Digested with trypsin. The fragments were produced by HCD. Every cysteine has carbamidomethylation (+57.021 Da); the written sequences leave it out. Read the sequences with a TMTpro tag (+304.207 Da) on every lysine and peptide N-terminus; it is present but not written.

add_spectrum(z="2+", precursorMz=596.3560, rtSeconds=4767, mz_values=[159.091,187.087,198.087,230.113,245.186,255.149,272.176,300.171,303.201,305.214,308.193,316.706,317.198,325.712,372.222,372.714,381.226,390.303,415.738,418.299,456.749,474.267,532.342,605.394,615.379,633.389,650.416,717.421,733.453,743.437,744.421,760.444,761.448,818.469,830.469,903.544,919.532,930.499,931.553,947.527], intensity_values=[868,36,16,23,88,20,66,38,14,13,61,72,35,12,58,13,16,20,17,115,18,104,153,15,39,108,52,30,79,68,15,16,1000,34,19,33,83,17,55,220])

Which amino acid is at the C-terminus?
That is leucine or isoleucine (L/I).

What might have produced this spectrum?
INTQWLL (confidence 98%)

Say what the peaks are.
imm(W): 159.091
int. TQ: 230.113
y2: 245.186
int. WL-CO: 272.176
int. WL: 300.171
cleaved tag: 305.214
a1: 390.303
b1: 418.299
b2: 532.342
a3: 605.394
b3-H2O: 615.379
b3: 633.389
a4: 733.453
b4-H2O: 743.437
b4-NH3: 744.421
b4: 761.448
a5: 919.532
b5-NH3: 930.499
b5: 947.527

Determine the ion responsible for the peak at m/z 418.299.
m/z 418.299: b1, the first residue (I), charge 1+.

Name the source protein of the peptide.
Streptavidin (P22629, Streptomyces avidinii), residues 128 to 134.